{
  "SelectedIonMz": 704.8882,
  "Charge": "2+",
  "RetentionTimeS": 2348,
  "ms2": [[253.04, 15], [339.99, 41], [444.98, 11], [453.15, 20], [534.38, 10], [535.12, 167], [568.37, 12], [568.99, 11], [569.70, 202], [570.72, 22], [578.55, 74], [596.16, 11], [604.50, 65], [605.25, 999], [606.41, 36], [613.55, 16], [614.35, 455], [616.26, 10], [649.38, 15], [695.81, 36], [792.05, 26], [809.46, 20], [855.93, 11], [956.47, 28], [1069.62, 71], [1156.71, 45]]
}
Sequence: (itraq8)-LYLDFLSAY
Estimated probability: 90%
Modifications: an iTRAQ 8-plex tag on the N-terminus
Formula: C62[13C]7H101N12[15N]O18
Monoisotopic mass: 1407.7593 Da
Matched intensity: 11%
Backbone bonds with an ion: 4 of 8
Protein match: Ornithine aminotransferase (CAR2, P07991)
Neutral mass: 1407.762 Da
Fragment matches: {"253.04": "y2", "339.99": "y3", "695.81": "precursor-H2O++", "809.46": "b4", "956.47": "b5", "1069.62": "b6", "1156.71": "b7"}

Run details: This one is from Saccharomyces cerevisiae. The proteins were cleaved with trypsin. The fragmentation method was CID. Fragment tolerance: 0.5 m/z.